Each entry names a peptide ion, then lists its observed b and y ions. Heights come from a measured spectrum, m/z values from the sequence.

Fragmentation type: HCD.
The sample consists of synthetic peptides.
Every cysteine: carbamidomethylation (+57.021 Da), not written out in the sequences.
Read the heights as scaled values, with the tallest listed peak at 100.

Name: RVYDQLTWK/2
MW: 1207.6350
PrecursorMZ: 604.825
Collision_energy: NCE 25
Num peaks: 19
147.113 50 y1
256.177 2 b2
331.666 2 b5(2+)
333.192 78 y2
388.208 3 b6(2+)
419.240 3 b3
434.240 33 y3
438.732 14 b7(2+)
531.772 4 b8(2+)
534.267 100 b4
547.324 3 y4
662.326 15 b5
675.382 73 y5
775.410 38 b6
790.409 2 y6
876.457 84 b7
953.473 4 y7
1052.541 6 y8
1062.537 47 b8

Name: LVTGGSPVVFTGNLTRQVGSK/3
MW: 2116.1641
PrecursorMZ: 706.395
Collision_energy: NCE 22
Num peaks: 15
213.160 17 b2
314.207 2 b3
371.229 1 b4
428.250 1 b5
515.282 1 b6
580.823 1 y11(2+)
654.357 1 y12(2+)
703.891 1 y13(2+)
753.425 1 y14(2+)
801.952 9 y15(2+)
845.468 2 y16(2+)
873.979 5 y17(2+)
902.489 16 y18(2+)
953.013 100 y19(2+)
1002.547 2 y20(2+)

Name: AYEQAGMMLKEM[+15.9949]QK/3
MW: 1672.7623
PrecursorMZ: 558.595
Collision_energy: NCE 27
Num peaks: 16
147.113 2 y1
235.108 23 b2
364.150 5 b3
462.238 3 y7(2+)
527.758 2 y8(2+)
551.249 4 y4
556.269 19 y9(2+)
591.788 31 y10(2+)
655.817 32 y11(2+)
679.344 8 y5
720.338 100 y12(2+)
792.428 5 y6
801.870 14 y13(2+)
923.469 4 y7
1111.531 3 y9
1182.568 4 y10

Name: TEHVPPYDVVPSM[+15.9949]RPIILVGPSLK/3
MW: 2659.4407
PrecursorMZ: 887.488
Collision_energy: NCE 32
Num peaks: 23
147.113 2 y1
231.098 1 b2
251.155 1 y5(2+)
260.197 2 y2
368.156 100 b3
444.282 5 y4
467.225 28 b4
470.214 1 b8(2+)
501.303 15 y5
600.372 4 y6
713.456 2 y7
762.453 5 y14(2+)
811.987 1 y15(2+)
861.521 4 y16(2+)
919.034 1 y17(2+)
1000.566 3 y18(2+)
1036.677 2 y10
1049.093 8 y19(2+)
1097.619 67 y20(2+)
1137.557 1 b10
1147.153 1 y21(2+)
1523.898 8 y14
1622.966 2 y15

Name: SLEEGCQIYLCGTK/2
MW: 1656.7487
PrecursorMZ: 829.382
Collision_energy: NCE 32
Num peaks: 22
147.113 8 y1
201.123 81 b2
248.160 7 y2
305.182 35 y3
330.166 25 b3
459.209 13 b4
465.213 82 y4
516.230 3 b5
571.770 2 y9(2+)
578.297 59 y5
676.261 2 b6
741.360 100 y6
804.319 3 b7
854.444 40 y7
917.403 2 b8
982.503 23 y8
1080.467 1 b9
1142.533 15 y9
1193.551 1 b10
1199.555 46 y10
1328.597 24 y11
1457.640 13 y12

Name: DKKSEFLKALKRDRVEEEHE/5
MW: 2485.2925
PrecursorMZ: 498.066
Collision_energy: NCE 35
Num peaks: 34
148.060 100 y1
230.132 1 b4(2+)
244.129 15 b2
285.119 18 y2
294.653 2 b5(2+)
368.187 5 b6(2+)
372.224 5 b3
400.186 1 y9(3+)
414.162 4 y3
424.729 3 b7(2+)
459.256 3 b4
464.212 8 y7(2+)
480.579 4 y11(3+)
488.777 2 b8(2+)
504.258 44 y12(3+)
520.635 2 b13(3+)
521.725 2 y8(2+)
524.295 1 b9(2+)
543.205 2 y4
546.957 81 y13(3+)
584.651 45 y14(3+)
588.299 7 b5
605.691 1 b15(3+)
633.674 22 y15(3+)
676.688 6 y16(3+)
691.720 2 b17(3+)
705.699 25 y17(3+)
734.734 8 b18(3+)
748.397 2 y18(3+)
755.884 7 y12(2+)
819.932 5 y13(2+)
848.451 1 b7
876.474 4 y14(2+)
950.008 3 y15(2+)

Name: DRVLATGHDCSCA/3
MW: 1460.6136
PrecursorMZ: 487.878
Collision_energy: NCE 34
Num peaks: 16
250.086 14 y2
272.135 7 b2
278.166 2 b5(2+)
371.204 19 b3
425.730 28 b8(2+)
483.244 100 b9(2+)
484.288 20 b4
555.325 22 b5
563.259 63 b10(2+)
606.775 37 b11(2+)
656.373 11 b6
673.801 2 y12(2+)
686.790 3 b12(2+)
713.394 25 b7
850.453 14 b8
965.480 7 b9

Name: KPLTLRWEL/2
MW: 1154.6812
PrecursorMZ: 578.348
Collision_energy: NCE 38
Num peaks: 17
132.102 3 y1
226.155 7 b2
339.239 3 b3
355.240 1 b6(2+)
440.287 1 b4
447.224 2 y3
448.279 1 b7(2+)
512.801 2 b8(2+)
514.300 4 y8(2+)
553.371 2 b5
603.325 8 y4
709.472 1 b6
716.409 12 y5
817.457 66 y6
930.541 52 y7
1024.594 1 b8
1027.594 100 y8

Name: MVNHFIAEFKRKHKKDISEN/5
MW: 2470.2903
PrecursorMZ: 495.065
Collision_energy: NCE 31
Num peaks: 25
133.061 100 y1
231.116 13 b2
241.613 4 b4(2+)
262.103 3 y2
315.147 3 b5(2+)
345.159 2 b3
349.135 1 y3
482.218 4 b4
485.751 2 y8(2+)
510.623 3 y12(3+)
546.961 1 b13(3+)
549.799 1 y9(2+)
553.637 1 y13(3+)
577.316 32 y14(3+)
615.011 3 y15(3+)
629.286 8 b5
632.358 4 b15(3+)
664.034 6 y16(3+)
670.700 2 b16(3+)
691.897 4 y11(2+)
708.395 5 b17(3+)
709.720 6 y17(3+)
737.405 18 b18(3+)
765.431 2 y12(2+)
813.408 2 b7